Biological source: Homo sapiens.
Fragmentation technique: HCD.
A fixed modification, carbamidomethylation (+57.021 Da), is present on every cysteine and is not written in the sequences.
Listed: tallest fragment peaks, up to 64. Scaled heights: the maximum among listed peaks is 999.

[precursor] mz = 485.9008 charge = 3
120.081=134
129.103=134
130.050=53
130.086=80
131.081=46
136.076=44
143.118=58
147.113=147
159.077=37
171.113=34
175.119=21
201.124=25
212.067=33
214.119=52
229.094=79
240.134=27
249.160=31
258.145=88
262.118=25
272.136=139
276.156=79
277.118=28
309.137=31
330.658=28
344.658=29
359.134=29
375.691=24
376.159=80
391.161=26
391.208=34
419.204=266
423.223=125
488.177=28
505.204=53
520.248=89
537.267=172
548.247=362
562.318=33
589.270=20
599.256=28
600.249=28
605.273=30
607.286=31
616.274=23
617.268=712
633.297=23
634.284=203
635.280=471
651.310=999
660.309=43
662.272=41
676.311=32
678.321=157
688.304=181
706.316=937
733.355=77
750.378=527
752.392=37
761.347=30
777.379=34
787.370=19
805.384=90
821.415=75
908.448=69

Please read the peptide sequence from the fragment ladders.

The precursor at m/z 485.9008 with charge 3+ has a neutral mass of 1454.681 Da.

Start at 19.018 (water plus a proton) and follow the y series from the C-terminus:
y1 147.113: +128.095 = K
y2 276.156: +129.043 = E
y3 423.223: +147.067 = F
y4 537.267: +114.044 = N
y5 651.310: +114.043 = N
y6 750.378: +99.068 = V
y7 821.415: +71.037 = A
y8 908.448: +87.033 = S
Whole peptide (MH+) minus the last y ion: 547.24 = a stretch of undetermined residues

b ladder, starting at 1.007 for a proton, read from the N-terminus:
b2 272.136: +271.129 = perhaps D + R (order unknown)
b3 419.204: +147.068 = F
b4 548.247: +129.043 = E
b5 635.280: +87.033 = S
b6 706.316: +71.036 = A
b7 805.384: +99.068 = V

So far the sequence reads {271.129}FESAVNNFEK, with masses in place of the unread parts.

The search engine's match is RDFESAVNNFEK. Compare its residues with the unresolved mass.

- RD: calculated 271.128, observed 271.129
Peptide mass: 1454.679 Da (calculated).

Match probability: 99%
Identified fragments: 120.081: imm F; 129.103: y1-H2O; 130.086: y1-NH3; 131.081: int(SA-CO); 143.118: int(AV-CO); 147.113: y1; 159.077: int(SA); 171.113: int(AV); 214.119: int(VN); 229.094: int(NN); 258.145: y2-H2O; 262.118: int(NF); 272.136: b2; 276.156: y2; 277.118: int(FE); 309.137: b5-H2O^2; 344.658: b6-H2O^2; 375.691: y6^2; 376.159: int(NNF); 391.161: int(NFE); 391.208: a3; 419.204: b3; 423.223: y3; 505.204: int(NNFE); 520.248: a4; 537.267: y4; 548.247: b4; 607.286: a5; 617.268: b5-H2O; 633.297: y5-H2O; 634.284: y5-NH3; 635.280: b5; 651.310: y5; 678.321: a6; 688.304: b6-H2O; 706.316: b6; 733.355: y6-NH3; 750.378: y6; 787.370: b7-H2O; 805.384: b7; 821.415: y7; 908.448: y8